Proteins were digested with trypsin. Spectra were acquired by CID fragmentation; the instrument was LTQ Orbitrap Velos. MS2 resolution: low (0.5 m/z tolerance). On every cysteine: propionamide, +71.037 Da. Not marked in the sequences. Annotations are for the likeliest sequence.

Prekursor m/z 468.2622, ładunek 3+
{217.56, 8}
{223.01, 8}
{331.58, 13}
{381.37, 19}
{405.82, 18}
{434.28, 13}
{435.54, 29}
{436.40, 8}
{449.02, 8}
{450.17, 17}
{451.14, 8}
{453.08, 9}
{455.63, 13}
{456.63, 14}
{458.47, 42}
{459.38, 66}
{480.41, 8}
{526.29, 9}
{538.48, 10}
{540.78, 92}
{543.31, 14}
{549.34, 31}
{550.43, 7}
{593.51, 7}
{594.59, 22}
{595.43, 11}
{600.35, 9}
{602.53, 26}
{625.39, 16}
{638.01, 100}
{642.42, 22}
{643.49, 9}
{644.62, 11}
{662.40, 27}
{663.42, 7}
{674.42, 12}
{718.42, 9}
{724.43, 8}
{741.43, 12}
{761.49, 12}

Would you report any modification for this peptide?
Modifications to report: none.

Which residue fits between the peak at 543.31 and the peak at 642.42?
It works out to 99.11, which fits valine (V) (residue mass 99.07).

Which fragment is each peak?
y3 +MRK = 434.28; y4 +D = 549.34; y5 +L = 662.40; y6 +V = 761.49; y6++ = 381.37; y8++ +VV = 480.41; y10++ +ED = 602.53; y11++ +A = 638.01; b5 = 543.31; b6 +V = 642.42; b7 +V = 741.43; y10-H2O++ = 593.51; b5-NH3 = 526.29; y4 iso1 = 550.43; b6 iso1 = 643.49; y5 iso1 = 663.42

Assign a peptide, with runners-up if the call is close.
KAEDVVVLDMRK
How sure: 0.99

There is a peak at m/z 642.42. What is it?
What appears at m/z 642.42 is b6, namely the first 6 residues (KAEDVV), charge 1+.

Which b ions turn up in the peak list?
b5, b6 and b7.

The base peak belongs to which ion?
The peak at m/z 638.01 is y11++: the last 11 residues (AEDVVVLDMRK), charge 2+.